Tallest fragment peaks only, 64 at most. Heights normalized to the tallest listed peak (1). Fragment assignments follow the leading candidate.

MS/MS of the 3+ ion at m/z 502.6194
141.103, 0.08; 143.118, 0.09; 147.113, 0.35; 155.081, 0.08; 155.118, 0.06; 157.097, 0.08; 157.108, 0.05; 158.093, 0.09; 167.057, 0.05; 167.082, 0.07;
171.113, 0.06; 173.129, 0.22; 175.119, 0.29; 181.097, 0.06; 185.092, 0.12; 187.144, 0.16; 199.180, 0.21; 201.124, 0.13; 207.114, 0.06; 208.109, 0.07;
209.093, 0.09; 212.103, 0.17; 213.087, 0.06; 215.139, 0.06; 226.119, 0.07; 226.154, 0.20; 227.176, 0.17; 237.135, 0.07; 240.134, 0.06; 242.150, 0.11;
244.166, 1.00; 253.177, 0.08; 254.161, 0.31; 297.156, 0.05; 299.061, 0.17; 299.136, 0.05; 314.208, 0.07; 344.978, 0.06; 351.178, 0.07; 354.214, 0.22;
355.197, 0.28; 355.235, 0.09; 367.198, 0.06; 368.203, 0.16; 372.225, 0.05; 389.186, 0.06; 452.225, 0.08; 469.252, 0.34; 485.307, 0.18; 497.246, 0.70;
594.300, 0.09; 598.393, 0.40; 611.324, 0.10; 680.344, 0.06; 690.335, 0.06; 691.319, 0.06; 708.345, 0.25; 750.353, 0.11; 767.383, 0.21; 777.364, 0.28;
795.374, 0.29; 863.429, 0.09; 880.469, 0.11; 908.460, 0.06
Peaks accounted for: 147.113 [y1] | 244.166 [y2] | 372.225 [y3] | 485.307 [y4] | 598.393 [y5] | 254.161 [b2] | 368.203 [b3] | 497.246 [b4] | 594.300 [b5] | 708.345 [b6] | 795.374 [b7] | 908.460 [b8] | 226.154 [y2-H2O] | 354.214 [y3-H2O] | 355.197 [y3-NH3] | 237.135 [b2-NH3] | 351.178 [b3-NH3] | 690.335 [b6-H2O] | 691.319 [b6-NH3] | 777.364 [b7-H2O] | 389.186 [b7-H2O^2] | 469.252 [a4] | 680.344 [a6] | 767.383 [a7] | 880.469 [a8] | 173.129 [internal SI-CO] | 199.180 [internal IL-CO] | 201.124 [internal SI] | 212.103 [internal PN] | 226.119 [internal QP] | 227.176 [internal IL] | 242.150 [internal LQ] | 299.136 [internal PNS] | 314.208 [internal SIL] | 355.235 [internal LLQ]
Suggested sequence: RPNEPNSILLQPK
How sure: 99%
Alternatives: none in contention
PTMs: none | Formula: C66H112N20O20 | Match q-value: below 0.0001 | Species: Equus caballus

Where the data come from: The biological material was derived from Equus caballus. For digestion, trypsin was used. MS/MS fragmentation: HCD.